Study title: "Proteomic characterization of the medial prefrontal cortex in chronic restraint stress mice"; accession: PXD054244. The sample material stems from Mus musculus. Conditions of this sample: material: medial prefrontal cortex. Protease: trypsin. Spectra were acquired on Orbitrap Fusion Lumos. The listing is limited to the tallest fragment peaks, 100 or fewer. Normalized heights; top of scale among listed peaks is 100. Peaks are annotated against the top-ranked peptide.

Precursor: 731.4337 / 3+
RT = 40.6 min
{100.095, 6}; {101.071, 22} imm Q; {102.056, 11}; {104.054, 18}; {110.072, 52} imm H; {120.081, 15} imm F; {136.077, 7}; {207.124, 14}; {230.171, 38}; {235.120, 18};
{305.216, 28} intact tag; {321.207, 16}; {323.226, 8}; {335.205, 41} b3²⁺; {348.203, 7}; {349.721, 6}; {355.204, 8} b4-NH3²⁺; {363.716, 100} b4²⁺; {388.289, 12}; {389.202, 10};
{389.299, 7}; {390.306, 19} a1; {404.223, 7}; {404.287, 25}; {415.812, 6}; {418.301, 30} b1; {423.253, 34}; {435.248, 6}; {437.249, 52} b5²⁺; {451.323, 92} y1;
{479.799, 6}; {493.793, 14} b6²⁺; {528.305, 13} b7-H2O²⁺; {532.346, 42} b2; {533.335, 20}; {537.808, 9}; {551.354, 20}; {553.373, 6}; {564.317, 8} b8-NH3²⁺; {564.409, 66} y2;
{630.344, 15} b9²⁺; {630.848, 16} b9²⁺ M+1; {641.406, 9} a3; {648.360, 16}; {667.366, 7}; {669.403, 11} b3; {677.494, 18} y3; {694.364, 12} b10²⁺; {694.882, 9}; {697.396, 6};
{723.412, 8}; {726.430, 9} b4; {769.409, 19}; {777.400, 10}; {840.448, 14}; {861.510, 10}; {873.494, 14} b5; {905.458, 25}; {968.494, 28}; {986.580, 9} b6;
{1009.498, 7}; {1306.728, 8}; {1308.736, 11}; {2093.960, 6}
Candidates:
* [TMTpro]-INHGFLSADQQLIK[TMTpro] - 99%
Theoretical neutral mass: 2191.2610 Da; Error: +8.3 ppm; Cleavages seen: 11 of 13; Protein match: Collagen alpha-1(XXV) chain (Col25a1, Q99MQ5); Protein positions: 170-183; Organism: Mus musculus; Order taken from the database: S7-D9